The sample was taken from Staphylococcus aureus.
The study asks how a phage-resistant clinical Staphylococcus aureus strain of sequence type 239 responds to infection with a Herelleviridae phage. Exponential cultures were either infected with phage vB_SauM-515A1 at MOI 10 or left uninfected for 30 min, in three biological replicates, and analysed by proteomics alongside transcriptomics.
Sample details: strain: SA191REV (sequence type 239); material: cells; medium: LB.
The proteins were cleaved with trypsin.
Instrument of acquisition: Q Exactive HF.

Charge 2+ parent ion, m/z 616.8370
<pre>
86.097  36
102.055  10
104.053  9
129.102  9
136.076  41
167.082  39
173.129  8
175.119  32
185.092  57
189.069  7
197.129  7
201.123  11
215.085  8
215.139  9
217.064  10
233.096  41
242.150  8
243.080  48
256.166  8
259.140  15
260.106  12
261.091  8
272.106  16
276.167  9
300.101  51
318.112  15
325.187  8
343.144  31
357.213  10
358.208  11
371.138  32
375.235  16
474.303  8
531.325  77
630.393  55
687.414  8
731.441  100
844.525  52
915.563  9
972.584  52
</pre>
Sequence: EMGALTVGVVTR, probability 99%
Elemental formula: C52H93N15O17S
Calculated monoisotopic mass: 1231.6595 Da
Bond coverage: 10 of 11
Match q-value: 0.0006
Order taken from the database: E1-M2
Peak identities: 86.10 (imm. L/I) | 102.06 (a1) | 104.05 (imm. M) | 173.13 (TV-CO internal) | 175.12 (y1) | 189.07 (MG internal) | 197.13 (LT-H2O internal) | 201.12 (TV internal) | 215.14 (LT internal) | 233.10 (a2) | 242.15 (GAL internal) | 243.08 (b2-H2O) | 256.17 (VGV internal) | 259.14 (y2-NH3) | 260.11 (MGA internal) | 261.09 (b2) | 276.17 (y2) | 300.10 (b3-H2O) | 318.11 (b3) | 357.21 (TVGV internal) | 358.21 (y3-NH3) | 371.14 (b4-H2O) | 375.24 (y3) | 474.30 (y4) | 531.33 (y5) | 630.39 (y6) | 731.44 (y7) | 844.53 (y8) | 915.56 (y9) | 972.58 (y10)